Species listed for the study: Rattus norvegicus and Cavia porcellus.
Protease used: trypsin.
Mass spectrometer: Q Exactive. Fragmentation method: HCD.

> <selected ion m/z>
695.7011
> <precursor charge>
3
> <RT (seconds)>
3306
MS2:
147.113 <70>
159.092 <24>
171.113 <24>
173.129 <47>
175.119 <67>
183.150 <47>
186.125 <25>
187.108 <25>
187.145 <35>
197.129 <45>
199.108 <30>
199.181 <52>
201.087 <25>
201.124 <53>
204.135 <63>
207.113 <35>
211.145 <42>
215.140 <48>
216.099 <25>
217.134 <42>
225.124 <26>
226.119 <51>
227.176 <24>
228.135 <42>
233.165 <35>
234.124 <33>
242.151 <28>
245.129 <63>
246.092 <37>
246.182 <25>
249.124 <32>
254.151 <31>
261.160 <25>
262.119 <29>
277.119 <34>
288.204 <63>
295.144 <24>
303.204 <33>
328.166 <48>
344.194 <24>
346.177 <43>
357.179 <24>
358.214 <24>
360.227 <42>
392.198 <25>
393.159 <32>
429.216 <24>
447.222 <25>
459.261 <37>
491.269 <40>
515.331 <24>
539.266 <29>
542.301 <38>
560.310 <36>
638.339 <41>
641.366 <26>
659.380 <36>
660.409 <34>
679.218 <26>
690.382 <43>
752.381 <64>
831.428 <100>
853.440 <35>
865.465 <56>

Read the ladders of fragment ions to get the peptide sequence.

Neutral precursor mass: 2084.081 Da, from m/z 695.7011 at charge 3+.

The y ions, taken from the C-terminus, build up from water plus a proton (19.018):
y1 147.113: +128.095 = K
y2 246.182: +99.069 = V
y3 360.227: +114.045 = N
y4 491.269: +131.042 = M
y5 638.339: +147.070 = F
y6 752.381: +114.042 = N
y7 865.465: +113.084 = L/I
Spacing between the final y ion and MH+: 1219.62 = a stretch of undetermined residues

b series (read from the N-terminus; start 1.007, a proton):
b2 199.108: +198.101 = perhaps P + T (order unknown)
b3 346.177: +147.069 = F
b4 447.222: +101.045 = T
b5 560.310: +113.088 = L/I
b6 659.380: +99.070 = V
b8 831.428: +172.048 = perhaps D + G (order unknown)

From b 831.428, y 865.465 and the neutral mass: 389.20 = a stretch of undetermined residues

These singly charged ions give only part of the sequence: <gap 198.101>FTLV<gap 172.048><gap 389.20>LNFMNVK. L stands for leucine or isoleucine, which have the same mass.

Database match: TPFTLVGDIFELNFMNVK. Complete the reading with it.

198.101: TP, 198.100 by calculation
172.048: GD, 172.048 by calculation
389.20: IFE, 389.195 by calculation
The whole peptide comes to 2084.065 Da, against 2084.081 measured.

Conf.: 99%
Annotated peaks: 147.113: y1, 171.113: a2, 199.108: b2, 246.182: y2, 328.166: b3-18, 346.177: b3, 357.179: ELN internal, 360.227: y3, 393.159: NFM internal, 429.216: b4-18, 447.222: b4, 459.261: PFTL internal, 491.269: y4, 542.301: b5-18, 560.310: b5, 638.339: y5, 641.366: b6-18, 659.380: b6, 752.381: y6, 831.428: b8, 865.465: y7